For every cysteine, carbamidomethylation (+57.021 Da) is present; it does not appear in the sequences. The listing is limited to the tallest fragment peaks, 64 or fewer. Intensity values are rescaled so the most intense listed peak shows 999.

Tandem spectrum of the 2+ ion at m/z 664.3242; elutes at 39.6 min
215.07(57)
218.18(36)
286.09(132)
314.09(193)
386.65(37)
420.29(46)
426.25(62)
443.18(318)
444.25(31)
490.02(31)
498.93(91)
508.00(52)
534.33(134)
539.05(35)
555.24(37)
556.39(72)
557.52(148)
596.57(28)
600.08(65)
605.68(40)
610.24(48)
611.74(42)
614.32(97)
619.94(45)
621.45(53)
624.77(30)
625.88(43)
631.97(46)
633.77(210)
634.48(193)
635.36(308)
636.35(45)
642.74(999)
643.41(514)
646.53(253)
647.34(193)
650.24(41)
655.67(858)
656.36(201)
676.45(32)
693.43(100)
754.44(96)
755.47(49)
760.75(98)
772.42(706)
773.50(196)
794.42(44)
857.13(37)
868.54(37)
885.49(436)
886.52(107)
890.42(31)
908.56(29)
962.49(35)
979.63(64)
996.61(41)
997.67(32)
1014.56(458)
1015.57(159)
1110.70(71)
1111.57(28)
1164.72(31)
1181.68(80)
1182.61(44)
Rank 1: [Carbamyl]-GNVEIHTNAMAK, probability 80%
Measured neutral mass: 1326.634 Da
Peak identities: 655.67 p-H2O++, 772.42 y7, 1014.56 y9, 885.49 y8, 443.18 b4, 635.36 y6, 773.50 y7 iso1, 314.09 b3, 1015.57 y9 iso1, 557.52 y10++, 534.33 y5, 286.09 a3, 886.52 y8 iso1, 693.43 b6, 614.32 y11++, 754.44 y7-H2O, 498.93 y9-H2O++, 1181.68 b11, 556.39 b5, 979.63 b9, 426.25 b4-NH3, 215.07 b2, 420.29 y4, 636.35 y6 iso1, 794.42 b7, 1182.61 b11 iso1, 996.61 y9-H2O, 868.54 y8-NH3, 218.18 y2, 962.49 b9-NH3, 997.67 y9-H2O iso1, 676.45 b6-NH3, 890.42 b8-H2O, 444.25 b4 iso1, 908.56 b8

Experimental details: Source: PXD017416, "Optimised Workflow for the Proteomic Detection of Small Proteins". Sampled organism(s): Bacillus subtilis subsp. subtilis str. 168. Sample details: strain: 168 trp+; material: cells; extract: Lys-C digest; method: LTQ Orbitrap Elite, CID. Fragmented using CID. Low-resolution MS/MS; allow 0.5 m/z on fragment masses.